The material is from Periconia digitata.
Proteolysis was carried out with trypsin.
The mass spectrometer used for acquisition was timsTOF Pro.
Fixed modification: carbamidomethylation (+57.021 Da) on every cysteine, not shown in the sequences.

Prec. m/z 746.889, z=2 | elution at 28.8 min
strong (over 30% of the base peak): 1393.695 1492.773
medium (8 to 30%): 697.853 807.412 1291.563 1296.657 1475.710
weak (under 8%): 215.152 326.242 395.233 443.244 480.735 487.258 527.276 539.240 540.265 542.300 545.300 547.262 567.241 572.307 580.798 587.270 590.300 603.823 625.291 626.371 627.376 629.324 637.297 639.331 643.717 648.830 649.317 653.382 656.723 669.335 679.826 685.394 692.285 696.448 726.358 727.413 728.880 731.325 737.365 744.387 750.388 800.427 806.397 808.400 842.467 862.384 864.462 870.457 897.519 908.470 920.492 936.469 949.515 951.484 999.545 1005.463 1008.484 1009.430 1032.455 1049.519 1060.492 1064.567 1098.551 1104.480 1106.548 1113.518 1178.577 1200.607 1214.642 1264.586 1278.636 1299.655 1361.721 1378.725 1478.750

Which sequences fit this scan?
VPPTFSTLYPNTR
Assignment confidence: confident
Runners-up: none

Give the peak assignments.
{"1393.695": "y12", "1492.773": "p", "1296.657": "y11", "648.830": "y11(2+)", "951.484": "y8", "487.258": "y4", "1098.551": "y9", "542.300": "b5", "629.324": "b6", "1278.636": "y11-18", "1200.607": "b11-17", "395.233": "b4", "864.462": "y7"}

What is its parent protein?
NAD-dependent epimerase/dehydratase domain-containing protein (PDIGIT_LOCUS15509, A0A9W4XS65), residues 111 to 123.

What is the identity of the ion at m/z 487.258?
m/z 487.258 is identified as y4, representing the last 4 residues (PNTR), charge 1+.

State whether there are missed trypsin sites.
It has none.